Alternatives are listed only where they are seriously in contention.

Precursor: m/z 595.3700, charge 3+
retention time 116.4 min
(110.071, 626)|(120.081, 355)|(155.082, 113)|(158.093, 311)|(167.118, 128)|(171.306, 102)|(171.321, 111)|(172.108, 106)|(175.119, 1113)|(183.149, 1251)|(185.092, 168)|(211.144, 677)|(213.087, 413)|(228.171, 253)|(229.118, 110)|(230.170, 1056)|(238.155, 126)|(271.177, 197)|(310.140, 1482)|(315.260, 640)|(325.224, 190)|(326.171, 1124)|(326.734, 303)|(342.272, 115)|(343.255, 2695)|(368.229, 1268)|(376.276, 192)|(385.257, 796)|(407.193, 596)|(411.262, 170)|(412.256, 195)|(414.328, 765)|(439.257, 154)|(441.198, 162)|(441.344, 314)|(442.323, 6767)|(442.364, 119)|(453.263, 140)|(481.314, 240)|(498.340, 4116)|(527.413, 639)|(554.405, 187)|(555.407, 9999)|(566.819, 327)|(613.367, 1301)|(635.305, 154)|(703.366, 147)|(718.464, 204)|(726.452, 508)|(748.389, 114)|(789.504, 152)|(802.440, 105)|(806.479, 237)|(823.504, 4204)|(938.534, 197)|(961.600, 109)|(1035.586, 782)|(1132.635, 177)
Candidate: (tmt)-LVLPPPDPLDLPLR (high, 99%)
Modifications: a TMT 6/10/11-plex tag on the N-terminus | Formula: C82[13C]4H143N18[15N]O21 | Error: +4.0 ppm | Explained intensity: 91% | Backbone bonds with an ion: 12 of 13 | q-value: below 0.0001 | Source protein: Superkiller complex protein 2 (SKIC2, Q15477) | Location: 7-20 | Organism: Homo sapiens | Measured neutral mass: 1783.088 Da | Residues the ladder does not order: P12-L13
Labelled peaks: {"175.119": "y1", "385.257": "y3", "498.340": "y4", "613.367": "y5", "726.452": "y6", "823.504": "y7", "412.256": "y7++", "938.534": "y8", "1035.586": "y9", "1132.635": "y10", "566.819": "y10++", "343.255": "b1", "442.323": "b2", "555.407": "b3", "961.600": "b7", "158.093": "y1-NH3", "271.177": "y2-NH3", "368.229": "y3-NH3", "481.314": "y4-NH3", "806.479": "y7-NH3", "315.260": "a1", "414.328": "a2", "527.413": "a3", "183.149": "int LP-CO", "185.092": "int PD-CO", "211.144": "int LP", "213.087": "int PD", "229.118": "int LD", "310.140": "int PPD", "326.171": "int DPL", "407.193": "int PPPD", "439.257": "int PLDL", "441.198": "int DPLD", "635.305": "int PPDPLD", "230.170": "tag ion"}

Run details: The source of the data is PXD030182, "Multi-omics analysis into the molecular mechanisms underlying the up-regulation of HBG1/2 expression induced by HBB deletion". Sample source (organism): Homo sapiens. Protease used: trypsin. Acquired on LTQ Orbitrap with HCD.